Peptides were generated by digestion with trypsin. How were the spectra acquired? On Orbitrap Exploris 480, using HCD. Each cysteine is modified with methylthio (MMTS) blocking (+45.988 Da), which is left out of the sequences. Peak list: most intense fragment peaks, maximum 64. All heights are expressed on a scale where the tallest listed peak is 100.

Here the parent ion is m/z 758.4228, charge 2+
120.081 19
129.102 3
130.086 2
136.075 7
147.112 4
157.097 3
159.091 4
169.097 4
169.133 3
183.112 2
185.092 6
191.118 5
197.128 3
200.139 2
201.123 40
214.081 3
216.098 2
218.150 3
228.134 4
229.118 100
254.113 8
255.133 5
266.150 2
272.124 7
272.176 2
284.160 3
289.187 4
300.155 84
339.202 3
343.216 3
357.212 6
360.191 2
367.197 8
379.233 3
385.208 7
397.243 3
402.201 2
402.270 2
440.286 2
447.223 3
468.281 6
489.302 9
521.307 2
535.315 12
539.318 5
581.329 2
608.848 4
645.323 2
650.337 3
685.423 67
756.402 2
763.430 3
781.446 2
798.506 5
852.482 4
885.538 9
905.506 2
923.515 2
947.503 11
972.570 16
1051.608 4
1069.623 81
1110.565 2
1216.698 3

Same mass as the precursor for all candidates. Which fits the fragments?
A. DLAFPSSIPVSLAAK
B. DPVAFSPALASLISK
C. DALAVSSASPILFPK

Chosen: A (DLAFPSSIPVSLAAK). b and y ions matched to peaks: 17 for A, 1 for B and 4 for C.

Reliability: 99%
Fragment ions: 147.11 y1 | 218.15 y2 | 289.19 y3 | 402.27 y4 | 489.30 y5 | 685.42 y7 | 343.22 y7++ | 798.51 y8 | 885.54 y9 | 972.57 y10 | 1069.62 y11 | 535.32 y11++ | 1216.70 y12 | 608.85 y12++ | 229.12 b2 | 300.16 b3 | 447.22 b4 | 129.10 y1-H2O | 130.09 y1-NH3 | 200.14 y2-H2O | 1051.61 y11-H2O | 201.12 a2 | 157.10 internal-PS-CO | 169.13 internal-PV-CO | 185.09 internal-PS | 197.13 internal-PV | 254.11 internal-PSS-H2O | 266.15 internal-PVS-H2O | 272.12 internal-PSS | 284.16 internal-PVS | 385.21 internal-PSSI | 397.24 internal-SIPV | 468.28 internal-PVSLA | 539.32 internal-PVSLAA | 581.33 internal-PSSIPV | 120.08 Imm-F